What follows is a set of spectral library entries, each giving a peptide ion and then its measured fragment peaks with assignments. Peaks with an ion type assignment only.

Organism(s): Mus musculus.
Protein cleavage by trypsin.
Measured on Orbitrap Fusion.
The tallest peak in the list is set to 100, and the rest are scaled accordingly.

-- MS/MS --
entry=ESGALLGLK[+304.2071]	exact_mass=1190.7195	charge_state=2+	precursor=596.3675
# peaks
621.427 = 100 "y3",
451.321 = 64 "y1",
734.511 = 44 "y4",
327.131 = 38 "b4-H2O",
216.098 = 26 "internal SGA",
564.405 = 24 "y2",
345.141 = 24 "b4",
274.104 = 21 "b3",
256.093 = 16 "b3-H2O",
317.146 = 14 "a4",
329.183 = 13 "internal SGAL",
430.231 = 10 "a5",
242.151 = 10 "internal GAL",
305.215 = 10 "intact tag",
199.072 = 10 "b2-H2O",
847.595 = 9 "y5",
199.181 = 8 "internal LL-CO",
440.215 = 8 "b5-H2O",
458.226 = 7 "b5",
227.176 = 5 "internal LL",
145.061 = 4 "internal SG",
157.134 = 3 "internal AL-CO",
185.129 = 3 "internal AL",
284.198 = 3 "internal LLG",
189.087 = 3 "a2",
217.083 = 3 "b2",
603.417 = 2 "y3-H2O",
198.088 = 2 "internal SGA-H2O"
Est. probability: 99%

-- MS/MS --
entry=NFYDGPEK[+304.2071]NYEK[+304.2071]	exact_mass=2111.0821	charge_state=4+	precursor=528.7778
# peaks
136.076 = 100 "immonium Y",
451.321 = 85 "y1",
234.124 = 67 "a2",
580.364 = 45 "y2",
305.215 = 37 "intact tag",
120.081 = 35 "immonium F",
562.354 = 20 "y2-H2O",
262.119 = 19 "b2",
425.184 = 12 "b3",
743.429 = 11 "y3",
227.103 = 9 "internal PE",
155.082 = 9 "internal GP",
547.355 = 8 "internal K[+304.2071]N",
857.475 = 7 "y4",
676.397 = 7 "internal EK[+304.2071]N",
281.680 = 7 "y2-H2O^2",
597.233 = 6 "b5",
245.093 = 5 "b2-NH3",
580.204 = 4 "b5-NH3",
645.389 = 4 "y5^2",
408.158 = 4 "b3-NH3"
Est. probability: 99%

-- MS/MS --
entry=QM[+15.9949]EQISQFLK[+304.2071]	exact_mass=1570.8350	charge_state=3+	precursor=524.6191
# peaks
451.322 = 100 "y1",
120.081 = 77 "immonium F",
564.406 = 47 "y2",
533.204 = 32 "b4",
305.216 = 22 "intact tag",
516.179 = 19 "b4-NH3",
515.195 = 19 "b4-H2O",
405.145 = 17 "b3",
259.076 = 17 "b2-NH3",
276.102 = 12 "b2",
711.475 = 11 "y3",
628.277 = 11 "b5-H2O",
629.261 = 11 "b5-NH3"
Est. probability: 99%

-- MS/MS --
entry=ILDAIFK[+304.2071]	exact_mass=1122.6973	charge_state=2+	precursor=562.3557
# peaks
598.390 = 100 "y2",
342.203 = 61 "b3",
199.181 = 58 "a2",
451.322 = 51 "y1",
300.156 = 41 "internal LDA",
227.176 = 31 "b2",
229.119 = 22 "internal LD",
413.241 = 19 "b4",
711.474 = 17 "y3",
385.246 = 11 "a4",
305.215 = 9 "intact tag",
187.072 = 8 "internal DA",
782.513 = 7 "y4",
897.541 = 7 "y5",
185.129 = 6 "internal AI",
157.134 = 6 "internal AI-CO",
159.076 = 4 "internal DA-CO",
120.081 = 3 "immonium F"
Est. probability: 95%

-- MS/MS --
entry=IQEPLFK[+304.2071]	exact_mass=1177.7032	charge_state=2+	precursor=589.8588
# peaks
598.390 = 100 "y2",
451.322 = 84 "y1",
242.151 = 58 "b2",
808.527 = 54 "y4",
183.150 = 41 "internal PL-CO",
711.475 = 28 "y3",
225.124 = 25 "b2-NH3",
211.145 = 20 "internal PL",
258.109 = 19 "internal QE",
120.081 = 11 "immonium F",
305.216 = 9 "intact tag",
919.559 = 9 "y5-H2O",
371.194 = 8 "b3",
240.099 = 8 "internal QE-H2O",
230.114 = 8 "internal QE-CO",
233.166 = 7 "internal LF-CO",
937.570 = 6 "y5",
209.093 = 5 "internal EP-H2O",
214.156 = 5 "a2",
199.108 = 4 "internal EP-CO",
404.768 = 4 "y4^2",
354.167 = 4 "b3-NH3",
358.214 = 3 "internal PLF",
227.103 = 2 "internal EP",
790.518 = 2 "y4-H2O",
1048.603 = 2 "y6-NH3",
355.162 = 2 "internal QEP",
434.296 = 1 "y1-NH3",
337.152 = 1 "internal QEP-H2O",
261.161 = 1 "internal LF",
580.379 = 1 "y2-H2O"
Est. probability: 99%